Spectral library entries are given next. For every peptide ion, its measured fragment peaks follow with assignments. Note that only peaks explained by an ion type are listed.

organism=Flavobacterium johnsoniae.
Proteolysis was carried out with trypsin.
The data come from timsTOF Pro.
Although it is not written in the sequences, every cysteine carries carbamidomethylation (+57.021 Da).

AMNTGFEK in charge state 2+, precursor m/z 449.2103
273.119 6 NTG internal
423.224 5 y3
440.208 3 precursor-H2O++
480.242 13 y4
581.291 55 y5
677.333 4 y6-H2O
678.316 45 y6-NH3
695.335 100 y6
808.350 8 y7-H2O
826.368 16 y7
Match confidence: 99%

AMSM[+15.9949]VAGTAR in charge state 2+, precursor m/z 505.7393
229.130 5 y2-NH3
246.153 4 y2
290.114 4 b3
334.142 8 SM[+15.9949]V internal
395.690 6 y8-H2O++
404.229 33 y4
437.155 6 b4
475.263 100 y5
496.739 10 precursor-H2O++
574.331 92 y6
721.357 12 y7
790.392 8 y8-H2O
808.398 79 y8
875.442 4 y9-CH4SO
Match confidence: 99%